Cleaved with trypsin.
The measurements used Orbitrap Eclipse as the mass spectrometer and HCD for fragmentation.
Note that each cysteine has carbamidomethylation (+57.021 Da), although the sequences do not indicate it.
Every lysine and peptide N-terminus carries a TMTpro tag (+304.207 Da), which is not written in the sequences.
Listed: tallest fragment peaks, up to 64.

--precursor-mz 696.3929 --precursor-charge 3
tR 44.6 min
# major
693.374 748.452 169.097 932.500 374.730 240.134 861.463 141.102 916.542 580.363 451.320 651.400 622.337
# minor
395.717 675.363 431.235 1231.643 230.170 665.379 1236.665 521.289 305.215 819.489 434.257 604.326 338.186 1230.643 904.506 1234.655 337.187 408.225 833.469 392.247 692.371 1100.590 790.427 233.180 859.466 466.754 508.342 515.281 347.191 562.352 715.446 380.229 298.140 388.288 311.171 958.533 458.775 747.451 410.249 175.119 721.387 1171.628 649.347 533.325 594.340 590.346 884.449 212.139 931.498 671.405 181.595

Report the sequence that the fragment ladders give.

The precursor's neutral mass is 2086.157 Da, given m/z 696.3929 and charge 3+.

Series: y; read from: C-terminus; start: water plus a proton (19.018):
y1 451.320: +432.302 = K(+304.21)
y2 580.363: +129.043 = E
y3 651.400: +71.037 = A
y4 748.452: +97.052 = P
y5 819.489: +71.037 = A
y6 916.542: +97.053 = P
The whole peptide (MH+) lies 1170.62 above the last y ion, matching residues not identified by this step

The b ladder begins at 1.007 (a proton) and is read from the N-terminus:
b1 392.247: +391.240 = S with the terminal +304.21
b2 521.289: +129.042 = E
b3 622.337: +101.048 = T
b4 693.374: +71.037 = A
b5 790.427: +97.053 = P
b6 861.463: +71.036 = A
b7 932.500: +71.037 = A
b9 1100.590: +168.090 = a gap that fits A + P (order open)
b10 1171.628: +71.038 = A

These singly charged ions give only part of the sequence: SETAPAA<gap 168.090>APAPAEK.

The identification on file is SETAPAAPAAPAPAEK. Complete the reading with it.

PA weighs 168.090, for the gap of 168.090.
Its calculated mass is 2086.156 Da, and the precursor gives 2086.157.

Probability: 0.99
Assignments: 141.10 -> AP-CO internal; 169.10 -> AP internal; 240.13 -> APA internal; 298.14 -> PAE internal; 305.22 -> whole tag; 311.17 -> APAA internal; 337.19 -> PAAP internal; 374.73 -> y4 2+; 392.25 -> b1; 408.23 -> PAAPA internal; 410.25 -> y5 2+; 451.32 -> y1; 458.78 -> y6 2+; 521.29 -> b2; 562.35 -> y2-H2O; 580.36 -> y2; 594.34 -> a3; 604.33 -> b3-H2O; 622.34 -> b3; 651.40 -> y3; 665.38 -> a4; 675.36 -> b4-H2O; 693.37 -> b4; 748.45 -> y4; 790.43 -> b5; 819.49 -> y5; 833.47 -> a6; 861.46 -> b6; 904.51 -> a7; 916.54 -> y6; 932.50 -> b7; 1100.59 -> b9; 1171.63 -> b10
Further peaks fit a co-eluting peptide: EVGMYGK, 2+, precursor 696.39. Ions: 508.34 -> y2; 533.33 -> b2; 590.35 -> b3; 671.41 -> y3; 721.39 -> b4; 859.47 -> y5; 884.45 -> b5; 958.53 -> y6